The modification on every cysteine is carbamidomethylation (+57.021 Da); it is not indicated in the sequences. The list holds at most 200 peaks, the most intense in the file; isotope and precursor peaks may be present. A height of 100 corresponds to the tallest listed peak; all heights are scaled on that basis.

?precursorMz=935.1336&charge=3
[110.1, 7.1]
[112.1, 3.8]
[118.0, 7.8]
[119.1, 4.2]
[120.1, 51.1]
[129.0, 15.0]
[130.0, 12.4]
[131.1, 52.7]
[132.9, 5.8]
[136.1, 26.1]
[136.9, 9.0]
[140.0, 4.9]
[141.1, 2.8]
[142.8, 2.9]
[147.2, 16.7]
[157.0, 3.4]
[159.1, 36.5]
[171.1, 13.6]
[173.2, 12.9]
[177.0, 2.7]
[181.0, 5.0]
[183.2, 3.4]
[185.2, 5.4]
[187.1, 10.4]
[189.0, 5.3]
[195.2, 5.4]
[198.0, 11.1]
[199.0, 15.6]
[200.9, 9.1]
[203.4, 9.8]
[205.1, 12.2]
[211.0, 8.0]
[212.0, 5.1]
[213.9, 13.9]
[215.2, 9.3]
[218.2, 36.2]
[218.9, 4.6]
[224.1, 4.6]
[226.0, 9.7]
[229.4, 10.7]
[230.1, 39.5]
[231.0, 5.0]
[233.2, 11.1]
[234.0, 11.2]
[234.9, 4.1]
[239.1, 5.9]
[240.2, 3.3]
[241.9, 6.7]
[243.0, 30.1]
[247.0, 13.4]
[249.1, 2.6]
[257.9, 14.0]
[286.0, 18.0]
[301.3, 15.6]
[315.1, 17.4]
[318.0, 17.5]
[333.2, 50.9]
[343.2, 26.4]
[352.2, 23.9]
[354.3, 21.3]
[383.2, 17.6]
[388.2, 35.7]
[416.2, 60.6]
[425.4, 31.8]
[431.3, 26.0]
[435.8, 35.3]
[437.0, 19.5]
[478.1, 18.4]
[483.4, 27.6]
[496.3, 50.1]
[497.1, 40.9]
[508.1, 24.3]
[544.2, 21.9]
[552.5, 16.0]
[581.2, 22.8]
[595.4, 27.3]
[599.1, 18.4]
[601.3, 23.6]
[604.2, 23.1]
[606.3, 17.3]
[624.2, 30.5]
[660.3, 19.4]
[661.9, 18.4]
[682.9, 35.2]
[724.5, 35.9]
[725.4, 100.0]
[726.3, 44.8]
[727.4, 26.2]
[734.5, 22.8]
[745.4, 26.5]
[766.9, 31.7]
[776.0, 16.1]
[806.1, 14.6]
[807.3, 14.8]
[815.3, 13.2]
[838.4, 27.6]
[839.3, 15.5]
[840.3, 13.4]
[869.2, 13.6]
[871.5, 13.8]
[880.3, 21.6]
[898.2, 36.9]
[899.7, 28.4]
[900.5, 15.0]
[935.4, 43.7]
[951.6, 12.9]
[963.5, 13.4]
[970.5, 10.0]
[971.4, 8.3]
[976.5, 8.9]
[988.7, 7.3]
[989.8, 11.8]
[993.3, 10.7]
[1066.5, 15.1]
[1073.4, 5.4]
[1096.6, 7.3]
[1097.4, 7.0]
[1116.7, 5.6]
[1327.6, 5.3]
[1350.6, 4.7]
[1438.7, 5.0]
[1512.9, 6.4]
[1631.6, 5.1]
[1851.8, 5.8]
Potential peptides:
- SAEGAPQKEVYFM(+15.99)GLIDILTQYDAK: 99%
Modified residues: oxidation on M13; Molecular formula: C126H195N29O41S; Calculated monoisotopic mass: 2802.3786 Da; Intensity explained: 32%; Cleavages seen: 12 of 24; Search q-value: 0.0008; Residues the ladder does not order: S1-A2, E3-G4, P6-I16
Peak labels: immonium F 120.1, y1-H2O 129.0, a2 131.1, immonium Y 136.1, y1 147.2, b2 159.1, b4++ 173.2, y2 218.2, y3-H2O 315.1, y3 333.2, b5 416.2, y4 496.3, y5-H2O 606.3, y5 624.2, y6 725.4, y6 13C 726.3, y7 838.4, y7 13C 839.3, b9-H2O 880.3, y8 951.6, y9 1066.5

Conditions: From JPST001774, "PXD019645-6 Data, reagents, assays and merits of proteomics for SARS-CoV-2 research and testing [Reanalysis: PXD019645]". Proteins were digested with trypsin. Note that the instrument was Orbitrap Fusion Lumos. Fragment masses are of low resolution, good to about 0.5 m/z.